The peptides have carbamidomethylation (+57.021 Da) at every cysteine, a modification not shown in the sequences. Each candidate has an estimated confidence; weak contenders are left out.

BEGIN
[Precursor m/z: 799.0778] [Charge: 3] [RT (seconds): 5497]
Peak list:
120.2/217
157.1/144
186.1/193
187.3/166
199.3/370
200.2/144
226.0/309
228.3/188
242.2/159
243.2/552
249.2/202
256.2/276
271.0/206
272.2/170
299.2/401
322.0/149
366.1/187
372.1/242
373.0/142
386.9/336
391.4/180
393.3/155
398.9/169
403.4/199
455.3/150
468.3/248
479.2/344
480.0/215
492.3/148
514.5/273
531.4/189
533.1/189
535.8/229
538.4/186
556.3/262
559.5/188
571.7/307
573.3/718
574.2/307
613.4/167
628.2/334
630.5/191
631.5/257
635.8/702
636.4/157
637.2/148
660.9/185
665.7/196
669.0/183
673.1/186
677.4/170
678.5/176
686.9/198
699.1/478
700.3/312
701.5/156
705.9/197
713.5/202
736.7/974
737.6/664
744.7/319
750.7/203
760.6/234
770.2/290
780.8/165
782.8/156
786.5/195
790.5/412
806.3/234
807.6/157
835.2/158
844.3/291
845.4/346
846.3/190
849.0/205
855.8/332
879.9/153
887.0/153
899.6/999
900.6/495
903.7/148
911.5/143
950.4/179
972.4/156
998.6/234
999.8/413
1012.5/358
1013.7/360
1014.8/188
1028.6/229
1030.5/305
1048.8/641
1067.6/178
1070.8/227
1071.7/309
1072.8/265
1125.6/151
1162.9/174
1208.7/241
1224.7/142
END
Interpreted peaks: y(5) (573.3), y(6) +Y (736.7), y(7) +Y (899.6), y(8) +I (1012.5), y(9) +L (1125.6), b(6) (713.5), b(7) +M (844.3), b(8)²⁺ +I (479.2), b(9) +A (1028.6), b(10)²⁺ +N (571.7), b(11)²⁺ +Q (635.8), b(2)-H2O (249.2), imm(F) (120.2), y(5) M+1 (574.2), y(7) M+1 (900.6)
Interpretation: HEFLGEMIANQLIYYPTVTR (almost certain)
Modified residues: none
Elemental formula: C110H167N27O31S
Protein: Ferredoxin--NADP reductase (fpr, A0A1S1P015)
Residues: 163-182
Protein's organism: Methylorubrum extorquens
Neutral mass: 2394.212 Da
Residues whose order the peaks leave open: H1-E6, P16-R20

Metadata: Sample origin: Methylorubrum extorquens PA1. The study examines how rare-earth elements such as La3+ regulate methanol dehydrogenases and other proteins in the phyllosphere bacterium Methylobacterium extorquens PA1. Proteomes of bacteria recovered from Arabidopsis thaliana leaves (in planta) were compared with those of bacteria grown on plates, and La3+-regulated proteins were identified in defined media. The sample: strain: PA1; material: bacterial cells. Digestion enzyme: trypsin. The instrument was Orbitrap Fusion, and the fragmentation method was HCD. Low-resolution MS/MS; allow 0.5 m/z on fragment masses.